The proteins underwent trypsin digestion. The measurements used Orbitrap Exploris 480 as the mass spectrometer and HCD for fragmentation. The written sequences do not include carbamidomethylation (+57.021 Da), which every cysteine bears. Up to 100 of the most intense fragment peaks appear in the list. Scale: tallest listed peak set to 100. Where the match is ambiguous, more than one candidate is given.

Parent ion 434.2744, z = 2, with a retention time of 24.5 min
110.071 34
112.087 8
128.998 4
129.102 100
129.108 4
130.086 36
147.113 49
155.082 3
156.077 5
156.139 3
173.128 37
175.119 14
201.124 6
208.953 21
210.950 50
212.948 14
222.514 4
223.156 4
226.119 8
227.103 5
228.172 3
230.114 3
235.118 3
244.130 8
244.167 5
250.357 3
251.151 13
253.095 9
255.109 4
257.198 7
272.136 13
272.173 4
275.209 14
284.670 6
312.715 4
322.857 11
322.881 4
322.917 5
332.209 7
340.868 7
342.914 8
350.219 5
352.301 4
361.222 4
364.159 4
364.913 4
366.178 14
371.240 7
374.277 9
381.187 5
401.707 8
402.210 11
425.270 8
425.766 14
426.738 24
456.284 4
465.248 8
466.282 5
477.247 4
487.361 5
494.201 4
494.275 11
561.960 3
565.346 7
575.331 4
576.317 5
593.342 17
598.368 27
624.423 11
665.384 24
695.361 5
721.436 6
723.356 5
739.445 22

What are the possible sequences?
1. KDHLVKK, confident, 99%

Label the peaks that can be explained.
110.071 H immonium | 129.102 y_1-H2O | 130.086 y_1-NH3 | 147.113 y_1 | 226.119 b_2-H2O | 227.103 b_2-NH3 | 244.130 b_2 | 257.198 y_2-H2O | 275.209 y_2 | 312.715 y_5(2+) | 350.219 int HLV | 361.222 b_6(2+) | 364.159 b_3-NH3 | 366.178 int DHL | 374.277 y_3 | 381.187 b_3 | 425.270 prec-H2O(2+) | 425.766 prec-NH3(2+) | 465.248 int DHLV | 477.247 b_4-NH3 | 487.361 y_4 | 494.275 b_4 | 565.346 a_5 | 575.331 b_5-H2O | 576.317 b_5-NH3 | 593.342 b_5 | 624.423 y_5 | 721.436 b_6 | 739.445 y_6